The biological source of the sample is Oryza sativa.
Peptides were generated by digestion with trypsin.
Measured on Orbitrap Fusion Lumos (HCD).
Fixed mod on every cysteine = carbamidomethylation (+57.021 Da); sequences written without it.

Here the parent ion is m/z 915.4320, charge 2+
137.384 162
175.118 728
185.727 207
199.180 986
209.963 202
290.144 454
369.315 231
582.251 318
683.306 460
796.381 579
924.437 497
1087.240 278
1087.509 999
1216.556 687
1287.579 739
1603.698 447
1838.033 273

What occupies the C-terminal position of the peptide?
R (arginine).

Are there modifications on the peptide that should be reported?
The answer is no.

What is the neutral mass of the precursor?
By the relation M = (m/z − 1.00728) × 2, M is 1828.849 Da.

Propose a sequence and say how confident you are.
#1 LLDNSAEYQLTYEDR (0.99)

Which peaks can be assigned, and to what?
- 175.118: y1
- 199.180: a2
- 290.144: y2
- 582.251: y4
- 683.306: y5
- 796.381: y6
- 924.437: y7
- 1087.509: y8
- 1216.556: y9
- 1287.579: y10
- 1603.698: y13

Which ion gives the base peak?
Ion: y8. m/z: 1087.509. Corresponds to the last 8 residues (YQLTYEDR), charge 1+.

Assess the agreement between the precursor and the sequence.
theoretical_mz=915.4312; error=+0.8 ppm.

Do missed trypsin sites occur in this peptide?
There are none.

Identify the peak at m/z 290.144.
m/z 290.144 is identified as y2, representing the last 2 residues (DR), charge 1+.